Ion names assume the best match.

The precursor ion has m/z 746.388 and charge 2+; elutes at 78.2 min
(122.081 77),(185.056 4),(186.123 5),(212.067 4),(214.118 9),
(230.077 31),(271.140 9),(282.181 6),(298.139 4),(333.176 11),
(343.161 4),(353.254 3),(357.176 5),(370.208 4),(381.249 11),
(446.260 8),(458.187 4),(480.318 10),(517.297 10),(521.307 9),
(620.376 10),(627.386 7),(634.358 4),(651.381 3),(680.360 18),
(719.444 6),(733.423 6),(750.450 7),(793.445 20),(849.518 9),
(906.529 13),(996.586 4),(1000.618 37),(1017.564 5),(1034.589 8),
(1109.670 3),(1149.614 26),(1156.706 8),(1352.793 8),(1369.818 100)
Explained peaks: 212.067 (b2-H2O+), 230.077 (b2+), 333.176 (y3+), 343.161 (b3+), 357.176 (int. IDQ), 446.260 (y4+), 458.187 (b4+), 517.297 (y5+), 680.360 (y6+), 793.445 (y7+), 906.529 (y8+), 1017.564 (y9-NH3+), 1034.589 (y9+), 1149.614 (y10+)
Candidate peptides:
* DNIDQLLYAIADK, 99%
Modified residues: none; Formula: C66H106N16O23; Intensity explained: 32%; Bonds covered: 9 of 12; Source protein: GTPase Obg (obg, Q99TK9); Location: 315-327; Taxon: Staphylococcus aureus; Order not shown by the fragments: D1-N2, A11-K13

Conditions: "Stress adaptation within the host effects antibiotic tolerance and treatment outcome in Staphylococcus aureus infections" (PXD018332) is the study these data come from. The biological source of the sample is Staphylococcus aureus. Conditions of this sample: extract: insoluble protein fraction, trypsin digest. Cleaved with trypsin. MS used: Q Exactive.